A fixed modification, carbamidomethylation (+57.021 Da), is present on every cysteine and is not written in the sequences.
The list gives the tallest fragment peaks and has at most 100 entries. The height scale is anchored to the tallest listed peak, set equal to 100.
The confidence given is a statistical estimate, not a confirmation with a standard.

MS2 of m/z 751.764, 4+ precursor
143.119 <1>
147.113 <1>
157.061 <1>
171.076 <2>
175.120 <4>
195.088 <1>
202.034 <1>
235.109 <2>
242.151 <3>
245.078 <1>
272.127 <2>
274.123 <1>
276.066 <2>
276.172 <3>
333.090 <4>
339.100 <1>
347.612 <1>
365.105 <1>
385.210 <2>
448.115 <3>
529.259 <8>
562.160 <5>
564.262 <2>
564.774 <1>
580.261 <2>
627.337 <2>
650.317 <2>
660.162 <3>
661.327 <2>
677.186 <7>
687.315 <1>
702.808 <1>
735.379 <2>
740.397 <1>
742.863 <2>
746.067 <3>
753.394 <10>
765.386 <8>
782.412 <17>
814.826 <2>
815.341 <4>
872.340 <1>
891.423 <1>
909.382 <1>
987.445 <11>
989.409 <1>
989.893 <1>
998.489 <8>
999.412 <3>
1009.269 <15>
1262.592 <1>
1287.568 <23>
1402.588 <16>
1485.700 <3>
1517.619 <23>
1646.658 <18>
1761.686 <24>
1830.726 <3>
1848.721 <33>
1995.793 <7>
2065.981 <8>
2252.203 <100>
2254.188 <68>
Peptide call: CN[+0.9840]GDNDCGDFSDEDDCESEPRPPCR, near certain, 99%
Modified residues: deamidation on N2
Calculated monoisotopic mass: 3003.0284 Da
Explained intensity: 48%
Backbone bonds with an ion: 16 of 24
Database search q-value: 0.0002
From protein: Complement component C9 (C9, P02748)
Residues the ladder does not order: C1-N2, C7-D9, C16-E17, S18-E19, P20-R21, P22-C24
Fragment matches: 175.120 = y1; 235.109 = int FS; 245.078 = int DE; 276.066 = b2; 333.090 = b3; 448.115 = b4; 529.259 = y4; 562.160 = b5; 660.162 = b6-NH3; 677.186 = b6; 765.386 = y6-NH3; 782.412 = y6; 814.826 = y13-H2O++; 872.340 = y14-H2O++; 989.893 = y16-NH3++; 998.489 = y8; 1009.269 = b9; 1287.568 = y10; 1402.588 = y11; 1517.619 = y12; 1646.658 = y13; 1761.686 = y14; 1830.726 = y15-H2O; 1848.721 = y15; 1995.793 = y16

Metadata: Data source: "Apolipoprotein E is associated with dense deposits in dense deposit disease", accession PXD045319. This sample is of Homo sapiens origin. The study compares the glomerular proteome of two forms of C3 glomerulopathy, dense deposit disease and C3 glomerulonephritis, to explain why deposits appear dense only in dense deposit disease. Glomeruli were laser-microdissected from kidney biopsies of patient cases and controls and analysed by label-free LC-MS/MS. Conditions of this sample: material: laser-microdissected glomeruli (FFPE kidney biopsy); clinical group: C3 glomerulonephritis. Digestion of the proteins employed trypsin.